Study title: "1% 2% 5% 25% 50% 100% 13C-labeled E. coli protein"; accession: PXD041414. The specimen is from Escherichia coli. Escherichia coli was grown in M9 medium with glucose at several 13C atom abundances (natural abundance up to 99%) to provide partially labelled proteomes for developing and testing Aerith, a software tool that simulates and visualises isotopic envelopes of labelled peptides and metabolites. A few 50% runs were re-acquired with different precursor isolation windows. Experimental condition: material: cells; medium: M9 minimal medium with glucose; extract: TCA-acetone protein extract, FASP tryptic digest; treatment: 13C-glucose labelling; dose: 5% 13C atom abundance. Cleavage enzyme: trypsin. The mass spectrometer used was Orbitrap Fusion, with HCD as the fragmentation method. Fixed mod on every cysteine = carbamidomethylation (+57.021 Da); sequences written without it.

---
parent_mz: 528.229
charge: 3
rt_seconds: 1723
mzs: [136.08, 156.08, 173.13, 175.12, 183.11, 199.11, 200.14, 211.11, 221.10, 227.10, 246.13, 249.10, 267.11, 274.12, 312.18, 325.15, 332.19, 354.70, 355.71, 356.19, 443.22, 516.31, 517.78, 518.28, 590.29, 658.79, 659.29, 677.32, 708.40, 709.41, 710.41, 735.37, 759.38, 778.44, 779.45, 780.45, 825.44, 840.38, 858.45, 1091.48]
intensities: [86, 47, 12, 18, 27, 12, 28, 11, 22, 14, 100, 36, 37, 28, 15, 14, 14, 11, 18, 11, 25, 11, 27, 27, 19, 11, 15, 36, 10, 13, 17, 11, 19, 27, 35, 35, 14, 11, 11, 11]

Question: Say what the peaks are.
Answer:
| m/z | ion |
|---|---|
| 136.08 | imm(Y) |
| 267.11 | b2 |
| 677.32 | y5 |
| 249.10 | b2-H2O |
| 443.22 | y3 |
| 590.29 | y4 |
| 175.12 | y1 |
| 659.29 | y10++ isotope |
| 312.18 | y2 |
| 658.79 | y10++ |
| 840.38 | y6 |

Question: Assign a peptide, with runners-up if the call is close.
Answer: EHPESYYSFMHR
Posterior probability: 99%

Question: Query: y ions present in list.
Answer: y1, y2, y3, y4, y5, y6 and y10.